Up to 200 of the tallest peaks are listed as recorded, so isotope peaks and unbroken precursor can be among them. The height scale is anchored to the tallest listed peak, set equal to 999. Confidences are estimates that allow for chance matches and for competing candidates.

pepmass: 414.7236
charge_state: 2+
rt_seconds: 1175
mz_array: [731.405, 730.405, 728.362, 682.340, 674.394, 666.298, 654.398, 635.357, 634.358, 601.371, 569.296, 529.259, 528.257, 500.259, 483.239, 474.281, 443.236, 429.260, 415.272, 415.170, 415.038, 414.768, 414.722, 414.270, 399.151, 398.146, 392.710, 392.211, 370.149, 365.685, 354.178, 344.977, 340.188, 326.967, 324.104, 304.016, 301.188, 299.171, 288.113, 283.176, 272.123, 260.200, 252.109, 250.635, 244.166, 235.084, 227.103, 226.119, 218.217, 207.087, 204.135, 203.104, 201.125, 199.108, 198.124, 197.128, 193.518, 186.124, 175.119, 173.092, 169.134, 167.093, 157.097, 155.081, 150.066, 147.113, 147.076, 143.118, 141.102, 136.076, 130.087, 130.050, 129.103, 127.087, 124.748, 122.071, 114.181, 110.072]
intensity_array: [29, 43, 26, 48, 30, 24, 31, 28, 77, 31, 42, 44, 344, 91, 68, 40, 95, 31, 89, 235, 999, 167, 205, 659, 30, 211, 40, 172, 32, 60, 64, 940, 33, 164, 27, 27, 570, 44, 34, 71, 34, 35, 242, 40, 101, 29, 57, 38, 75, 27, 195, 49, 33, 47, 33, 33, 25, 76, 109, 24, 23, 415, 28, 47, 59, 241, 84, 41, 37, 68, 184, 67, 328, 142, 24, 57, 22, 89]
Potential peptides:
- [+57.0215]-HGYIPGK [weak]
- H[+57.0215]GYIPGK [very weak]
The fragments leave the site open.
Protein: Coronin-1C (CORO1C, Q9ULV4) | Organism: Homo sapiens | Observed mass: 827.433 Da
Interpreted peaks, assuming the first:
301.188 → y3
167.093 → a1
528.257 → b4
129.103 → y1-H2O
252.109 → b2
147.113 → y1
414.722 → p++
204.135 → y2
130.087 → y1-NH3
500.259 → a4
110.072 → imm. H
634.358 → y6
186.124 → y2-H2O
283.176 → y3-H2O
136.076 → imm. Y
682.340 → b6
529.259 → b4 isotope
635.357 → y6 isotope

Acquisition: organism=Homo sapiens. Digestion: trypsin. The mass spectrometer used was Q Exactive, with HCD as the fragmentation method.